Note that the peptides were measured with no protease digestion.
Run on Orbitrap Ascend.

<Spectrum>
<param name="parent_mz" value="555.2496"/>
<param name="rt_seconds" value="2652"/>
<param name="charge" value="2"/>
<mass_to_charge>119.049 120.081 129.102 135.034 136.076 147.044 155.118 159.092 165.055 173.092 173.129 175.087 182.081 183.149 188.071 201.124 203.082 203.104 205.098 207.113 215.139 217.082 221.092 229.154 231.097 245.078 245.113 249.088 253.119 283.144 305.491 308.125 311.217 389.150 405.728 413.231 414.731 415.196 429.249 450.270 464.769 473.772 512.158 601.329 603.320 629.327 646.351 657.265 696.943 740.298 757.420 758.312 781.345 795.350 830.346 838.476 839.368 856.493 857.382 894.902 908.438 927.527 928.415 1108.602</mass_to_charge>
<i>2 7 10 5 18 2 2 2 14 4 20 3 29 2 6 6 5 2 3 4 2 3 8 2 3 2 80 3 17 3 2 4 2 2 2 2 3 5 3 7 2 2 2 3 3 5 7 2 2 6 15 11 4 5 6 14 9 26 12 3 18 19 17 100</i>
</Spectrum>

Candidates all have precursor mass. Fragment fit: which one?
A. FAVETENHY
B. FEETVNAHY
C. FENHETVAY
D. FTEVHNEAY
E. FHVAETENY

C. In terms of matched b and y ions, the counts are 2 for A, 2 for B, 6 for C, 4 for D and 2 for E.

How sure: 98%
Fragment matches:
  120.08 immonium F
  136.08 immonium Y
  182.08 y1
  253.12 y2
  657.27 b5
  740.30 b6-H2O
  758.31 b6
  839.37 b7-H2O
  857.38 b7
  928.42 b8
Probable second peptide in the scan: TERELKVAY/2 at m/z 554.80, with b2 231.10, b5 629.33, b6 757.42, b7 856.49, b8 927.53